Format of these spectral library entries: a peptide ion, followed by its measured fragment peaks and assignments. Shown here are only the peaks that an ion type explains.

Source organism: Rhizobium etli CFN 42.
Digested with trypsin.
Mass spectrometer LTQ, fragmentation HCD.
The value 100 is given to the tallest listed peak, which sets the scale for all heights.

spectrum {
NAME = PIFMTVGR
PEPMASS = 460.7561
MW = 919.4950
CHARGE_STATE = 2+
m/z	Rel. Int. %	annotation
120.081	19	imm F
158.093	3	y(1)-NH3
175.120	18	y(1)
183.150	61	a(2)
211.145	20	b(2)
358.213	5	b(3)
432.258	12	y(4)
563.299	22	y(5)
710.368	100	y(6)
823.453	20	y(7)
}
Assignment confidence: confident, 99%

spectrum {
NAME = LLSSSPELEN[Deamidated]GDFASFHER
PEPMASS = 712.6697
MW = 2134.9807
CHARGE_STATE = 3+
m/z	Rel. Int. %	annotation
120.082	19	imm F
175.120	40	y(1)
199.182	100	a(2)
215.140	14	int EL-CO
227.104	41	int PE
227.177	42	b(2)
243.135	15	int EL
304.163	14	y(2)
314.209	20	b(3)
340.188	25	int PEL
441.221	16	y(3)
469.231	16	int PELE
675.324	30	y(5)
746.363	19	y(6)
824.870	69	y(14) 2+
868.382	13	y(15) 2+
893.430	31	y(7)
1008.459	14	y(8)
1065.478	40	y(9)
1180.506	79	y(10)
1309.552	53	y(11)
1422.632	19	y(12)
}
Assignment confidence: confident, 99%

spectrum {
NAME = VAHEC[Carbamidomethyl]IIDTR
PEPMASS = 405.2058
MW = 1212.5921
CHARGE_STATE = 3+
m/z	Rel. Int. %	annotation
110.072	12	imm H
158.093	7	y(1)-NH3
175.120	32	y(1)
209.104	9	int AH
259.142	5	y(2)-NH3
267.110	4	int HE
276.168	100	y(2)
308.173	9	b(3)
338.148	5	int AHE
391.195	40	y(3)
437.216	11	b(4)
498.178	5	int AHEC[Carbamidomethyl]
504.279	21	y(4)
569.252	8	a(5)
597.248	32	b(5)
682.336	5	a(6)
710.332	11	b(6)
906.438	6	y(7)
}
Assignment confidence: confident, 99%

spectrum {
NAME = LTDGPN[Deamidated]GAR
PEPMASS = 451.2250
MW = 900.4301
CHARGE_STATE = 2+
m/z	Rel. Int. %	annotation
157.109	31	y(1)-H2O
158.093	19	y(1)-NH3
175.120	100	y(1)
187.145	69	a(2)
215.140	30	b(2)
303.179	54	y(3)
418.208	26	y(4)
515.259	26	y(5)
572.281	79	y(6)
687.308	87	y(7)
788.355	44	y(8)
}
Assignment confidence: confident, 98%

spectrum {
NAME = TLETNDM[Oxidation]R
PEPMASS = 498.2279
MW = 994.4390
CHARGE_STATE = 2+
m/z	Rel. Int. %	annotation
158.093	3	y(1)-NH3
175.120	11	y(1)
187.145	100	a(2)
197.129	5	b(2)-H2O
215.140	26	b(2)
243.135	3	int LE
258.157	8	y(2)-CH4SO
322.156	11	y(2)
344.184	3	b(3)
437.183	3	y(3)
438.699	3	y(7)-H2O 2+
487.228	3	y(4)-CH4SO
551.227	6	y(4)
588.276	13	y(5)-CH4SO
652.275	23	y(5)
717.319	43	y(6)-CH4SO
763.306	10	y(6)-H2O
781.318	50	y(6)
}
Assignment confidence: confident, 99%